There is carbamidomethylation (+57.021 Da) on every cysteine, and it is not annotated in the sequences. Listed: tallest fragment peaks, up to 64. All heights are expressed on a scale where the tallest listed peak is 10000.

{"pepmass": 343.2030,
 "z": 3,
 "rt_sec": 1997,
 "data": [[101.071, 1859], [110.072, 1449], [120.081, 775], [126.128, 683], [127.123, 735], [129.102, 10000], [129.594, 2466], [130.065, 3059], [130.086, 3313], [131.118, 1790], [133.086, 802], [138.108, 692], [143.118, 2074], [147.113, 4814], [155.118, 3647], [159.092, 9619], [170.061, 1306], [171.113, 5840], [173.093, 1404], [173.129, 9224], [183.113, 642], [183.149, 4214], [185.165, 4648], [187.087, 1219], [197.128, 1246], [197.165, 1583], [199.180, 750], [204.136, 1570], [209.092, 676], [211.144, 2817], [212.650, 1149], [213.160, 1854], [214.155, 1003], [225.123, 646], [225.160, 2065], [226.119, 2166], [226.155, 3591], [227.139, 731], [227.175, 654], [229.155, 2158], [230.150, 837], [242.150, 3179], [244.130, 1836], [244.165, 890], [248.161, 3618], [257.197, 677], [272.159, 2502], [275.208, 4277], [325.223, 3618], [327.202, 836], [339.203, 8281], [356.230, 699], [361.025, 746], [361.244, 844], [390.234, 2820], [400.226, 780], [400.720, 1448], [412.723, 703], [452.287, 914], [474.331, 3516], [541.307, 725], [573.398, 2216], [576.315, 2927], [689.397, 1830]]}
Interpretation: PLQIWDKK, 0.99
Elemental formula: C49H78N12O12 | Monoisotopic mass: 1026.5862 Da | Precursor error: +0.9 ppm | Explained intensity: 42% | Cleavages seen: 6 of 7
Fragment assignments: 147.113 = y(1) +K | 275.208 = y(2) +K | 138.108 = y(2)(2+) | 390.234 = y(3) +D | 576.315 = y(4) +W | 689.397 = y(5) +I | 211.144 = b(2) +PL | 339.203 = b(3) +Q | 452.287 = b(4) +I | 129.102 = y(1)-H2O | 130.086 = y(1)-NH3 | 257.197 = y(2)-H2O | 129.594 = y(2)-NH3(2+) | 400.226 = y(6)-H2O(2+) | 400.720 = y(6)-NH3(2+) | 183.149 = a(2) | 101.071 = immonium Q | 159.092 = immonium W

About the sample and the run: Sampled organism(s): Homo sapiens. Recorded for this sample: material: ejaculated spermatozoa. The peptides come from proteins digested with trypsin. Frag. method: HCD.